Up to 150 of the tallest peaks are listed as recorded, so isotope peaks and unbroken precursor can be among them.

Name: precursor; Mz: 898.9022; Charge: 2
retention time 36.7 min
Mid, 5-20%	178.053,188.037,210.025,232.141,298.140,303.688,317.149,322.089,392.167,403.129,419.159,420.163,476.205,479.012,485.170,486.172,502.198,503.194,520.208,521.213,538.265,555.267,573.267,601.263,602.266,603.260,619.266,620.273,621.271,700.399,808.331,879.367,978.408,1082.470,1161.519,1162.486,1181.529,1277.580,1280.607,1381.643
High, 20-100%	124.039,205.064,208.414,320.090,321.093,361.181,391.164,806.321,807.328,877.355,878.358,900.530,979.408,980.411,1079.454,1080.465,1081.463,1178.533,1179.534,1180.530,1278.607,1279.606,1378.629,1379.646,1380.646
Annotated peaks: y2 = 232.141 | y3 = 361.181 | y4 = 476.205 | y7 = 806.321 | y8 = 877.355 | y9 = 978.408 | y10 = 1079.454 | y11 = 1178.533 | y12 = 1277.580 | y13 = 1378.629 | b2 = 205.064 | b3 = 320.090 | b4 = 419.159 | b5 = 520.208 | b6 = 619.266 | y11-NH3 = 1161.519 | b5-H2O = 502.198 | b6-H2O = 601.263 | a4 = 391.164 | b3 isotope = 321.093 | a4 isotope = 392.167 | b4 isotope = 420.163 | b5 isotope = 521.213 | y7 isotope = 807.328 | y7 2nd isotope = 808.331 | y8 isotope = 878.358 | y8 2nd isotope = 879.367
Likeliest peptide: GM[Oxidation]DVTVVTTATNDDEGR
Certainty: 0.99
Precursor error: +0.2 ppm
Species: Amycolatopsis mediterranei
Neutral mass: 1795.790 Da

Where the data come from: Sample species: Amycolatopsis mediterranei S699. Conditions of this sample: material: cells. The protein sample was treated with trypsin for digestion. Run on Q Exactive.